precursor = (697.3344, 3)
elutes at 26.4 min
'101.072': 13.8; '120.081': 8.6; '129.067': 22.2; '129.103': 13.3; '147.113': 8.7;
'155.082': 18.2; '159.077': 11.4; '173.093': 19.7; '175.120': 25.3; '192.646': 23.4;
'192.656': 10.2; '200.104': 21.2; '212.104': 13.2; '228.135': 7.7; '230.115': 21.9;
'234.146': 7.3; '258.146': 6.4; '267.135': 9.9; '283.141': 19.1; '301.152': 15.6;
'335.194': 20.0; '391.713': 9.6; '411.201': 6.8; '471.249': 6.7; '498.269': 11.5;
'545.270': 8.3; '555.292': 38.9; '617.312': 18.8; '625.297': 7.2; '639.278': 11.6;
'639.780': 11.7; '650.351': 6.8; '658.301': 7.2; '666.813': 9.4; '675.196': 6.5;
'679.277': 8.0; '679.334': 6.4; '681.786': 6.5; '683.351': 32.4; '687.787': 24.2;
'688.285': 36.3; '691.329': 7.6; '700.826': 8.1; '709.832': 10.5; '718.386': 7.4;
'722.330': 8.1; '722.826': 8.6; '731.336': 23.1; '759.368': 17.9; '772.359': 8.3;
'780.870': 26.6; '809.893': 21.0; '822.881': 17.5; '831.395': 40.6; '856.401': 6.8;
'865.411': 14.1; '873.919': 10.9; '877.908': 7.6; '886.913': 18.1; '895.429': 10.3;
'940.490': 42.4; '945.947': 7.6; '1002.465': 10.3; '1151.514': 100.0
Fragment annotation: {"147.113": "y1", "234.146": "y2", "335.194": "y3", "545.270": "y10^2", "666.813": "y12^2", "731.336": "y13^2", "780.870": "y14^2", "831.395": "y15^2", "895.429": "y16^2", "945.947": "y17^2", "129.067": "b2", "200.104": "b3", "301.152": "b4", "129.103": "y1-H2O", "658.301": "y12-NH3^2", "722.330": "y13-H2O^2", "722.826": "y13-NH3^2", "772.359": "y14-NH3^2", "822.881": "y15-NH3^2", "886.913": "y16-NH3^2", "283.141": "b4-H2O", "411.201": "b5-H2O", "101.072": "a2", "691.329": "prec-H2O^3", "212.104": "internal-GAT-H2O", "230.115": "internal-GAT"}
Best match: AGATQTVEQDSSHQ[Deamidated]TGRTSK
P(correct): 95%
Close rivals: -
PTMs: deamidation on Q14
Precursor mass error: +6.8 ppm
Protein: Cornulin (CRNN, Q9UBG3)
Species: Homo sapiens
Observed mass: 2088.981 Da
Residues whose order the peaks leave open: A1-G2, Q9-D10, S11-R17

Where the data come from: The specimen is from Homo sapiens. The sample: material: saliva; clinical group: healthy. Fragmentation was done with HCD.